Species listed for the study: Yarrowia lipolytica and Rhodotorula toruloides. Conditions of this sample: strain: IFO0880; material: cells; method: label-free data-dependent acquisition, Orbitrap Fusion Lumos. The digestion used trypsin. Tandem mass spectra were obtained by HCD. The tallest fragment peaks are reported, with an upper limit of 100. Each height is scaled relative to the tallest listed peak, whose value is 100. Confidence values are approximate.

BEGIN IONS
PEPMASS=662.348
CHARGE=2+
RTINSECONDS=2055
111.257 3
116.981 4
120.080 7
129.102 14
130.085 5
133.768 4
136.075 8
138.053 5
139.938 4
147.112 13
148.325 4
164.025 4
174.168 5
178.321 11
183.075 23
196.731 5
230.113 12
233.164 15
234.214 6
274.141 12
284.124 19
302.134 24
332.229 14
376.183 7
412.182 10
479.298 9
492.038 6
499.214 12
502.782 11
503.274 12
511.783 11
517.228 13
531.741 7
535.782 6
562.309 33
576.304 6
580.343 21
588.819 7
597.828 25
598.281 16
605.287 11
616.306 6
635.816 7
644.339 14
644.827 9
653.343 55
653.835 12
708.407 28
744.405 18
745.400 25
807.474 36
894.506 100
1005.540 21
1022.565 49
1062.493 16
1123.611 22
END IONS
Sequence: (+42.01)-SATQSVQTFGKK - 99%
Modifications: acetylation on the N-terminus
Molecular formula: C57H94N16O20
Matched intensity: 75%
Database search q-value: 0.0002
Measured neutral mass: 1322.681 Da
Residues whose order the peaks leave open: G10-K11
Identified fragments: 120.08 -> immonium F, 129.10 -> y1-H2O, 130.09 -> y1-NH3, 147.11 -> y1, 183.08 -> b2-H2O, 230.11 -> int TQ, 274.14 -> a3, 284.12 -> b3-H2O, 302.13 -> b3, 332.23 -> y3, 412.18 -> b4-H2O, 479.30 -> y4, 499.21 -> b5-H2O, 502.78 -> y9-H2O++, 503.27 -> y9-NH3++, 511.78 -> y9++, 517.23 -> b5, 562.31 -> y10++, 580.34 -> y5, 588.82 -> y11-H2O++, 597.83 -> y11++, 598.28 -> b6-H2O, 653.34 -> precursor-H2O++, 653.84 -> precursor-NH3++, 708.41 -> y6, 807.47 -> y7, 894.51 -> y8, 1005.54 -> y9-NH3, 1022.57 -> y9, 1123.61 -> y10